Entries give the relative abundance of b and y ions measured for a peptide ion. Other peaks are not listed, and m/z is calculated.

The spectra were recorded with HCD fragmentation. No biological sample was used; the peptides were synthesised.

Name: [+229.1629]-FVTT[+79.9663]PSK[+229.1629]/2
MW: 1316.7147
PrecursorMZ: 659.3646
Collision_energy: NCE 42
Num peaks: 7
376.276 52 y1+
377.239 99 b1+
463.308 13 y2+
476.307 44 b2+
560.361 100 y3+
577.355 18 b3+
842.422 2 y5+

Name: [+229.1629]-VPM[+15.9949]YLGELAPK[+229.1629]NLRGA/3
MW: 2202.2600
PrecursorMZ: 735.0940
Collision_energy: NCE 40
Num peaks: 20
303.178 4 y3+
329.239 100 b1+
416.262 5 y4+
426.291 2 b2+
492.811 18 y7++
528.330 9 y8++
530.305 4 y5+
573.327 10 b3+
584.872 13 y9++
677.904 8 y11++
734.446 6 y12++
815.978 7 y13++
849.474 3 b5+
984.615 26 y7+
1035.538 2 b7+
1055.652 11 y8+
1168.736 7 y9+
1297.779 4 y10+
1354.800 14 y11+
1467.885 2 y12+

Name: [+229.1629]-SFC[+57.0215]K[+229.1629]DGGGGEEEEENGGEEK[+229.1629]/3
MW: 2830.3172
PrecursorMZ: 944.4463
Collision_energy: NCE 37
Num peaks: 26
317.202 14 b1+
376.276 45 y1+
464.271 8 b2+
505.318 22 y2+
548.797 100 b5++
577.307 5 b6++
605.818 9 b7++
624.301 5 b3+
634.361 10 y3+
691.382 15 y4+
727.361 25 b10++
748.404 43 y5+
791.882 28 b11++
856.404 31 b12++
862.447 31 y6+
920.925 23 b13++
985.446 15 b14++
991.489 15 y7+
1042.468 10 b15++
1070.978 6 b16++
1096.586 20 b5+
1120.532 9 y8+
1249.575 6 y9+
1258.068 5 y19++
1378.617 4 y10+
1735.746 4 y15+

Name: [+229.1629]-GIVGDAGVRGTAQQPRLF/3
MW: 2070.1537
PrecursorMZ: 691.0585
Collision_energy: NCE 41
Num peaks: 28
166.086 6 y1+
279.170 4 y2+
400.276 18 b2+
435.271 2 y3+
499.344 19 b3+
527.814 4 b9++
532.324 29 y4+
556.366 9 b4+
587.328 3 y10++
606.849 4 b11++
642.367 31 b12++
660.383 8 y5+
665.373 2 y12++
671.393 89 b5+
700.891 100 y13++
706.396 25 b13++
742.430 10 b6+
758.405 4 y14++
770.426 17 b14++
786.916 3 y15++
788.441 9 y6+
799.451 34 b7+
818.952 5 b15++
836.450 3 y16++
859.478 11 y7+
898.520 6 b8+
960.526 8 y8+
1017.548 27 y9+

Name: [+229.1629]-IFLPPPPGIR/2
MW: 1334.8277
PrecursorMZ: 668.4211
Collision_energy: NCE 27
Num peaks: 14
175.119 9 y1+
343.254 34 b1+
367.221 2 y7++
490.323 29 b2+
539.330 2 y5+
603.407 88 b3+
636.383 9 y6+
700.460 7 b4+
733.436 100 y7+
797.512 1 b5+
846.520 15 y8+
993.588 36 y9+
1048.639 1 b8+
1161.723 4 b9+

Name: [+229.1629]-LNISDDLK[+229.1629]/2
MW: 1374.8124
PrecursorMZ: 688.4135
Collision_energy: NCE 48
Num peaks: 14
343.254 73 b1+
376.276 49 y1+
457.297 100 b2+
489.360 53 y2+
570.381 15 b3+
604.387 17 y3+
657.413 6 b4+
719.414 5 y4+
772.440 12 b5+
806.446 10 y5+
887.467 23 b6+
919.530 3 y6+
1000.551 2 b7+
1033.573 2 y7+

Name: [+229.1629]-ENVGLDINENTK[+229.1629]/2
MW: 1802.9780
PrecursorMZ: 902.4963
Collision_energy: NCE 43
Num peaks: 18
359.213 75 b1+
376.276 41 y1+
473.256 100 b2+
477.323 26 y2+
572.324 31 b3+
591.366 23 y3+
629.346 44 b4+
720.409 11 y4+
742.430 13 b5+
834.452 13 y5+
857.457 67 b6+
947.536 9 y6+
970.541 6 b7+
1062.563 5 y7+
1084.584 5 b8+
1213.626 2 b9+
1232.668 5 y9+
1327.669 2 b10+

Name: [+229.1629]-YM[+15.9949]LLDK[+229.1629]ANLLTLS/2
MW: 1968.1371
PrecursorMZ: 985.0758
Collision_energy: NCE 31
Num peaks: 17
393.234 15 b1+
540.269 6 b2+
619.865 7 b6++
653.353 5 b3+
655.383 8 b7++
712.405 27 b8++
766.437 7 b4+
768.947 60 b9++
825.489 100 b10++
876.013 85 b11++
881.464 19 b5+
932.555 44 b12++
1088.688 18 y8+
1203.715 3 y9+
1316.799 3 y10+
1429.883 2 y11+
1536.886 2 b9+

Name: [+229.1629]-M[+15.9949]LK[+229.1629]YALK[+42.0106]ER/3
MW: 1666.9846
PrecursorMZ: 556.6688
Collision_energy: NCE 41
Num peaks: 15
175.119 100 y1+
304.162 8 y2+
377.206 4 b1+
424.277 4 b3++
474.267 5 y3+
505.809 5 b4++
541.328 8 b5++
587.351 8 y4+
589.858 15 y7++
597.870 3 b6++
646.400 18 y8++
658.388 10 y5+
682.922 1 b7++
747.444 1 b8++
821.452 12 y6+

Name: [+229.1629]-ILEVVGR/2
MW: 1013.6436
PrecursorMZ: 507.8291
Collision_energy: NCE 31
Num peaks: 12
175.119 64 y1+
232.140 10 y2+
331.209 8 y3+
343.254 61 b1+
430.277 61 y4+
456.338 26 b2+
559.320 23 y5+
585.381 100 b3+
672.404 78 y6+
684.449 94 b4+
783.518 51 b5+
840.539 34 b6+

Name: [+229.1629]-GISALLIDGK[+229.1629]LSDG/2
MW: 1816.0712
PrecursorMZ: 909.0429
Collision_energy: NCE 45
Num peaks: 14
287.192 88 b1+
400.276 45 b2+
487.308 82 b3+
558.345 100 b4+
671.429 79 b5+
713.955 2 b10++
748.440 5 y5+
784.513 32 b6+
805.462 19 y6+
897.597 7 b7+
920.489 6 y7+
1012.624 11 b8+
1033.573 4 y8+
1069.646 2 b9+

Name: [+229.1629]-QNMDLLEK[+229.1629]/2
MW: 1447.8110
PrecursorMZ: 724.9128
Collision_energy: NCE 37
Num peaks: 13
358.229 47 b1+
376.276 60 y1+
472.272 29 b2+
505.318 37 y2+
603.312 19 b3+
618.402 21 y3+
718.339 100 b4+
731.486 43 y4+
831.423 41 b5+
846.513 15 y5+
944.507 21 b6+
1073.550 21 b7+
1091.597 24 y7+